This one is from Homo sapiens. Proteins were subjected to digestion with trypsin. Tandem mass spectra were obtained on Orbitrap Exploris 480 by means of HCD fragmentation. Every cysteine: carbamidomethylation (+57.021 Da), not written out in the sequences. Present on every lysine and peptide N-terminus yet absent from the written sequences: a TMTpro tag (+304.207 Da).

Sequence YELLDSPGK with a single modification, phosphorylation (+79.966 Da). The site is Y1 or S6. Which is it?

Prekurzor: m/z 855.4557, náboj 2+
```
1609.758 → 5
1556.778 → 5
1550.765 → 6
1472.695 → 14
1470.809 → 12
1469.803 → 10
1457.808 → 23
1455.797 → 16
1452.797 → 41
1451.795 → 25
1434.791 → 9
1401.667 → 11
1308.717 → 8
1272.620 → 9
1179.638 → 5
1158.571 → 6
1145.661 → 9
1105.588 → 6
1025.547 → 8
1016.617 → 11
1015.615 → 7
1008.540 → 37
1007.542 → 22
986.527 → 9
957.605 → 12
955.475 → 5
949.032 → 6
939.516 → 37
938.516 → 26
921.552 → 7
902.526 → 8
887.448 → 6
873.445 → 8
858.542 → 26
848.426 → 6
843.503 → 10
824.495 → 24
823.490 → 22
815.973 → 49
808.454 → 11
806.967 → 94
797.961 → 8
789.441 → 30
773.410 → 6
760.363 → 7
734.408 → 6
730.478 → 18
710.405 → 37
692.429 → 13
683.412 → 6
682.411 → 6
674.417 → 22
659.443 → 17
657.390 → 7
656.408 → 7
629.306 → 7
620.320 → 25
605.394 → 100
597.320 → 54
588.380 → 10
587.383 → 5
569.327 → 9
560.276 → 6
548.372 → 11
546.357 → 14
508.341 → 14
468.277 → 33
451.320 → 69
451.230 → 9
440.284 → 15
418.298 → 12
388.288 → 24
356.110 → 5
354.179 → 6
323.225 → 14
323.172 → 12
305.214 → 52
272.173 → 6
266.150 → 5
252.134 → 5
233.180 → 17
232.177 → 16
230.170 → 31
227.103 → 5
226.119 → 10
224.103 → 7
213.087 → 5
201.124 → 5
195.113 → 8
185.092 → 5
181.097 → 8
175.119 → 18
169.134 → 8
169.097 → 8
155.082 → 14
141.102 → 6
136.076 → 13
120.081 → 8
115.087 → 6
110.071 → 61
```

Compatible with b1 at 468.277, b2 at 597.320 and b3 at 710.405: S6. Not compatible: Y1. YELLDS(ph)PGK, with S6 as the site.

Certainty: very strong
Ions assigned:
451.32,y1
508.34,y2
605.39,y3
468.28,b1
597.32,b2
710.41,b3
823.49,b4
938.52,b5
587.38,y3-H2O
674.42,y4-H3PO4
789.44,y5-H3PO4
902.53,y6-H3PO4
1015.62,y7-H3PO4
1007.54,b6-H3PO4
440.28,a1
569.33,a2
682.41,a3
136.08,Imm-Y
305.21,intact tag